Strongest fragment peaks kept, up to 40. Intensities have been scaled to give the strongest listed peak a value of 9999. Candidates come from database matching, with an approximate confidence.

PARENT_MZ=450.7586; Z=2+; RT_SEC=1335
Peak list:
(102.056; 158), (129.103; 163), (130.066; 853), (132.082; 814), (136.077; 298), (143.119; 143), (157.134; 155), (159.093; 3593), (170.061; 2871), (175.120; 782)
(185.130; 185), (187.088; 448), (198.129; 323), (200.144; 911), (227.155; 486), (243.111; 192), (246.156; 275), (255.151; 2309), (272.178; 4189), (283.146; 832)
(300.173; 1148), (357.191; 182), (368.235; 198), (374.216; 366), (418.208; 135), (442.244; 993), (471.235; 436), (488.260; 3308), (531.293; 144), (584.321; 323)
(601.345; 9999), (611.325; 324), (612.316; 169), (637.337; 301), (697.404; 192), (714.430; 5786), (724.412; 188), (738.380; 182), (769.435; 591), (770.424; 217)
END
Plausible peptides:
* WLINQAR [0.99]
Mods: none
Chemical formula: C41H65N13O10
Measured neutral mass: 899.503 Da
Order not fixed by the main ion series: none
Matched peaks: 601.345: y(5), 714.430: y(6), 272.178: a(2), 159.093: Imm-W, 488.260: y(4), 300.173: b(2), 442.244: precursor-NH3²⁺, 175.120: y(1), 471.235: y(4)-NH3, 374.216: y(3), 584.321: y(5)-NH3, 246.156: y(2), 243.111: internal NQ, 697.404: y(6)-NH3, 357.191: y(3)-NH3

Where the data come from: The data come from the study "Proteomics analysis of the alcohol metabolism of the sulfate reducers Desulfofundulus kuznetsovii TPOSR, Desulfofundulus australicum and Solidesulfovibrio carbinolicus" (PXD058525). Sample conditions: material: cells; genotype: wild type; treatment: electron donor: ethanol; dose: 20 mM; medium: sulfate basal medium with cobalt and vitamin B12; time: mid-exponential phase. Protein digestion was performed with trypsin. MS instrument: Orbitrap Exploris 480 | fragmentation: HCD.